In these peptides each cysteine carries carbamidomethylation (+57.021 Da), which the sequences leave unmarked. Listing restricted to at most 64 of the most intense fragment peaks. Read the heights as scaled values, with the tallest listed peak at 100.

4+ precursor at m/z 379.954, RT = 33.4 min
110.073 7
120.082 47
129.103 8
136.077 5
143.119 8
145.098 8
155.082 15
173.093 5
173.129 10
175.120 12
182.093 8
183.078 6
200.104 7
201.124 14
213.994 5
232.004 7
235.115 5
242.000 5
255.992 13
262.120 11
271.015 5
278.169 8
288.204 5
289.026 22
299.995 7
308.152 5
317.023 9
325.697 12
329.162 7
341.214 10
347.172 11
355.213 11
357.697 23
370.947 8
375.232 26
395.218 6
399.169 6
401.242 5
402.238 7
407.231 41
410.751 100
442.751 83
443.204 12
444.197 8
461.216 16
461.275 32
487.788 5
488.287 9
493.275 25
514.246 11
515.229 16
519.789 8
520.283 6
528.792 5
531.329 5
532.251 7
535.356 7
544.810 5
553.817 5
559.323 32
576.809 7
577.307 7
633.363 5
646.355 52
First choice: QAFNATAVVRHM[Oxidation]R
How sure: 0.99
Modifications: oxidation on M12
Formula: C64H105N23O18S
Cleavages seen: 8 of 12
Neutral mass: 1515.787 Da
Stretches of unproven order: Q1-A2, V9-M12
Ion assignments:
110.073 immonium H
120.082 immonium F
145.098 internal-AT-CO
155.082 internal-AT-H2O
173.093 internal-AT
175.120 y1
182.093 b2-H2O
183.078 b2-NH3
200.104 b2
262.120 internal-FN
325.697 y5-CH4SO^2
329.162 b3-H2O
347.172 b3
357.697 y5^2
375.232 y6-CH4SO^2
395.218 y3-CH4SO
407.231 y6^2
410.751 y7-CH4SO^2
442.751 y7^2
443.204 b4-H2O
461.216 b4
461.275 y8-CH4SO^2
493.275 y8^2
514.246 b5-H2O
515.229 b5-NH3
519.789 y9-H2O^2
520.283 y9-NH3^2
528.792 y9^2
532.251 b5
576.809 y10-H2O^2
577.307 y10-NH3^2

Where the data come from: The biological material was derived from Homo sapiens. Digest: trypsin. Acquired with HCD fragmentation.